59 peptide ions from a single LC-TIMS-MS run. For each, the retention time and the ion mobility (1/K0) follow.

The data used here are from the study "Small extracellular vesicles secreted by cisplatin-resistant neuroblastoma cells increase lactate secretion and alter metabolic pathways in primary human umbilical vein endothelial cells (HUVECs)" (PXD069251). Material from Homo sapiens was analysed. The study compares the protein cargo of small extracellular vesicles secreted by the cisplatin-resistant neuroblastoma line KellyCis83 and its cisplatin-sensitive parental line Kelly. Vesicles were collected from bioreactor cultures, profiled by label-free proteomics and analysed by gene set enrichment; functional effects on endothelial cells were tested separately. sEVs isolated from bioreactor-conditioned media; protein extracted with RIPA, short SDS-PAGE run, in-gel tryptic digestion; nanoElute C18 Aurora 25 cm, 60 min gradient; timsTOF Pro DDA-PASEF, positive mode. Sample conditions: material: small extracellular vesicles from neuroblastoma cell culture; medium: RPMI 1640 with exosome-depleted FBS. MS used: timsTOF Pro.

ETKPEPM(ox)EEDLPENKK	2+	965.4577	10.8	1.117
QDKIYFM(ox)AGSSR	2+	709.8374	15.7	0.980
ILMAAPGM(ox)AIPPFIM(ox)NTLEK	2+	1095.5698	50.7	1.244
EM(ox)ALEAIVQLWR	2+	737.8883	53.1	0.981
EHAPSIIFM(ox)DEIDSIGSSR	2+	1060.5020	39.5	1.178
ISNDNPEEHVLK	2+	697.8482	14.8	1.020
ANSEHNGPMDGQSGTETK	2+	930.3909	9.1	1.082
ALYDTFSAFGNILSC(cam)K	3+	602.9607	52.9	0.905
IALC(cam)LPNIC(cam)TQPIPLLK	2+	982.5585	54.6	1.178
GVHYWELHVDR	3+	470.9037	22.8	0.791
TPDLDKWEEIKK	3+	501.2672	22.4	0.768
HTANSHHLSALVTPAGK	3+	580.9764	11.1	0.858
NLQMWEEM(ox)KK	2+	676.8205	18.0	0.991
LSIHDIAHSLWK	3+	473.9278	37.5	0.785
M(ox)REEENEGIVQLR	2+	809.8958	18.4	1.042
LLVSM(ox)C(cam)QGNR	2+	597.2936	14.0	0.898
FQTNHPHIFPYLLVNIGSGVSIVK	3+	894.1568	48.5	1.034
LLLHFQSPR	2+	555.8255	25.8	0.930
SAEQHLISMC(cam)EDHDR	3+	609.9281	16.1	0.839
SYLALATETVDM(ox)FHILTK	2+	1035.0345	52.0	1.283
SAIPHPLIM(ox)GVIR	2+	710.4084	30.5	1.003
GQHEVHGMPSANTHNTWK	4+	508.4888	11.3	0.823
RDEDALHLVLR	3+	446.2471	26.1	0.766
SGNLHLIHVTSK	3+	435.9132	14.2	0.776
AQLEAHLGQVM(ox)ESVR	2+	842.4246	22.7	1.089
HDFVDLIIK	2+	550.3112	37.5	0.914
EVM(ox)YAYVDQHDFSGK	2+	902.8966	23.8	1.117
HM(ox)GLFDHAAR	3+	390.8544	10.8	0.742
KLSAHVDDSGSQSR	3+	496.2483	7.6	0.819
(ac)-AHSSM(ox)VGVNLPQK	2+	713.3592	17.5	0.979
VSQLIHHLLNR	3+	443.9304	22.4	0.794
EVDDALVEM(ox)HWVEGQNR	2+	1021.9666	30.0	1.181
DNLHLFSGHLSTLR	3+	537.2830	31.0	0.834
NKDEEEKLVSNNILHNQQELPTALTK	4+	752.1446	30.9	0.907
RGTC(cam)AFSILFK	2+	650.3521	34.9	0.947
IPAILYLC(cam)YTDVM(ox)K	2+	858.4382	46.3	1.099
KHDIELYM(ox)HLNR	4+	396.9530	14.2	0.743
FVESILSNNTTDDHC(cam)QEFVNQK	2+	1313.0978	30.7	1.305
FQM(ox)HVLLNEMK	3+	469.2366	22.9	0.813
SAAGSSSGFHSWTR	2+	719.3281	14.4	1.006
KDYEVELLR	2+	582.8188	24.3	0.904
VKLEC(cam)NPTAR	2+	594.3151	11.4	0.909
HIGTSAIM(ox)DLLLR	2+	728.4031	38.6	1.061
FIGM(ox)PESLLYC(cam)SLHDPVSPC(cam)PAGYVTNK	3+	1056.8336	45.4	1.066
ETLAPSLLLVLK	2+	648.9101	51.3	0.970
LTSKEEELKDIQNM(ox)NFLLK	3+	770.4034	31.7	0.923
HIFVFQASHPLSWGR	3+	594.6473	34.1	0.906
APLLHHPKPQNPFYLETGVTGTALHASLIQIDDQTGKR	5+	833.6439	38.3	1.075
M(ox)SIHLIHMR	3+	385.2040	16.1	0.726
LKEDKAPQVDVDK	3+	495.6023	11.3	0.757
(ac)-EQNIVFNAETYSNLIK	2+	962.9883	49.1	1.162
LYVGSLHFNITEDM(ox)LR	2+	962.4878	40.9	1.176
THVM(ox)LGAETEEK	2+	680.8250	11.2	0.966
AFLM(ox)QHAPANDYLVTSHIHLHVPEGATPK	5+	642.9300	32.3	0.950
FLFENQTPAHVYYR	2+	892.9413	32.0	1.144
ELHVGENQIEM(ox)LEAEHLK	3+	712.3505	30.6	0.954
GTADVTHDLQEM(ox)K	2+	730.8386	14.7	1.005
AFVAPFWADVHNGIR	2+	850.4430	35.4	1.121
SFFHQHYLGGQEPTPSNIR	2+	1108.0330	25.0	1.199